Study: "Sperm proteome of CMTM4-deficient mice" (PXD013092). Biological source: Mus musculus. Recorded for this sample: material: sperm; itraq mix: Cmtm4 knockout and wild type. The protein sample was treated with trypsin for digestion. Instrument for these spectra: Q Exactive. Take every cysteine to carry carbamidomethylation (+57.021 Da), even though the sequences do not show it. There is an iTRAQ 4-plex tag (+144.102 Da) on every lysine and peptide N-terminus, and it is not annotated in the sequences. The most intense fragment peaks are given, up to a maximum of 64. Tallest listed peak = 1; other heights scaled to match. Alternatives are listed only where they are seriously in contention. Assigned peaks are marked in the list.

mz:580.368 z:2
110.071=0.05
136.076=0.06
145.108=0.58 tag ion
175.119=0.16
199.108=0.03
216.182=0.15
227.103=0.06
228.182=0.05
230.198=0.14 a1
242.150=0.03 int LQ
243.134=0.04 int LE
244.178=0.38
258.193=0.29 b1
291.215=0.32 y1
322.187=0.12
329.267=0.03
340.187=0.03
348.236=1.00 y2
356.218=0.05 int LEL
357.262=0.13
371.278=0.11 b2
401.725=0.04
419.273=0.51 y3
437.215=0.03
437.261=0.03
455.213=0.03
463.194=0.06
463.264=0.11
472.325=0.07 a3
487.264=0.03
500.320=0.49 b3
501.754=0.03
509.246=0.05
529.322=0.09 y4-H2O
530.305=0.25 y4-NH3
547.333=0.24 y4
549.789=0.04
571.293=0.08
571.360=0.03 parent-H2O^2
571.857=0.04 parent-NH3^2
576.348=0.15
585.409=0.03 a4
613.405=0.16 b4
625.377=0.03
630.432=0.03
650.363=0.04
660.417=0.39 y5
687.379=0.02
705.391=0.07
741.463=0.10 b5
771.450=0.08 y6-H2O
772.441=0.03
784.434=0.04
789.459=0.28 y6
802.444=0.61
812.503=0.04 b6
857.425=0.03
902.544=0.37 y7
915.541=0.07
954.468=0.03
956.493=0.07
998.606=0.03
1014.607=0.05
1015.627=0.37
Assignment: LLELQAGK
Probability correct: 0.99
Mods: only the fixed ones
Elemental formula: C47[13C]6H94N12[15N]2O14
Monoisotopic mass: 1158.7216 Da
Bonds covered: 7 of 7
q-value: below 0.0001
From protein: Glucosidase 2 subunit beta (Prkcsh, O08795)
Residues: 159-166
Species: Mus musculus
Residues the ladder does not order: none